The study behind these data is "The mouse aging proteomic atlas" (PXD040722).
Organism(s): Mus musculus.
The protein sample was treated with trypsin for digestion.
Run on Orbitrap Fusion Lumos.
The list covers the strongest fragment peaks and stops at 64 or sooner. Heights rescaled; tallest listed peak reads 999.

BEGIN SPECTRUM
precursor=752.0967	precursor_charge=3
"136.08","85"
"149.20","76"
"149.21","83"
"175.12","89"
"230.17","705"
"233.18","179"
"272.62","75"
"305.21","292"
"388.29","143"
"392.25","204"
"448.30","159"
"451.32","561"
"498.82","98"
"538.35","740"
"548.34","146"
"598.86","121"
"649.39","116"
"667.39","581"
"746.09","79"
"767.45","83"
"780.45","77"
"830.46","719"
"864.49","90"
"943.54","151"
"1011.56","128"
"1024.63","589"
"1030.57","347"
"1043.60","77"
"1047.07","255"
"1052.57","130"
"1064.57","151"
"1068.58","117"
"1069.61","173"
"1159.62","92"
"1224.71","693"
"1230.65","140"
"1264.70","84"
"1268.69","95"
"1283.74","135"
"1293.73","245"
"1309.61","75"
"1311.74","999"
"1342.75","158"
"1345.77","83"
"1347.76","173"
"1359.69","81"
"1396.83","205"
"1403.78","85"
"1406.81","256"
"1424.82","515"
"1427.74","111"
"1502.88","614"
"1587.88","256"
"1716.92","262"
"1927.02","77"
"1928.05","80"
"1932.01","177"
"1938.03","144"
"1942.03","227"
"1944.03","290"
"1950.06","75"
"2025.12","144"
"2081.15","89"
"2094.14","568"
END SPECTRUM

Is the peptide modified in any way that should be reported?
Yes, the peptide carries a TMTpro tag on the N-terminus, a TMTpro tag on K2, deamidation on Q10 and a TMTpro tag on K12.

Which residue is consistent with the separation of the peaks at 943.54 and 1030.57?
The observed gap, 87.03, agrees with the residue mass of serine (S), 87.03.

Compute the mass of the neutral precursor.
Evaluating 3 × (m/z − 1.00728) gives 2253.268 Da.

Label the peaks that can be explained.
y1 +K(tmtpro) 451.32, y2 +S 538.35, y3 +Q(deam) 667.39, y4 +Y 830.46, y5 +L 943.54, y6 +S 1030.57, y7 +E 1159.62, y8 +A 1230.65, y9 +E 1359.69, b1 +(tmtpro)-S 392.25, b3++ +K(tmtpro)A 448.30, b4 +E 1024.63, b5++ +A 548.34, b6 +E 1224.71, b7 +S 1311.74, b8 +L 1424.82, b9 +Y 1587.88, b10 +Q(deam) 1716.92, y3-H2O 649.39, b7-H2O 1293.73, b8-H2O 1406.81, a7 1283.74, a8 1396.83, prec-H2O+++ 746.09, imm(Y) 136.08, whole tag 305.21

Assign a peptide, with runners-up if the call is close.
(tmtpro)-SK(tmtpro)AEAESLYQ(deam)SK(tmtpro) (prob. 99%)

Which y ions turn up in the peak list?
y1, y2, y3, y4, y5, y6, y7, y8 and y9.

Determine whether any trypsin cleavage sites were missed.
Yes; the enzyme missed 1, after K2.

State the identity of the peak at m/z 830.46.
m/z 830.46 is assigned as y4, that is, the last 4 residues (YQSK), charge 1+.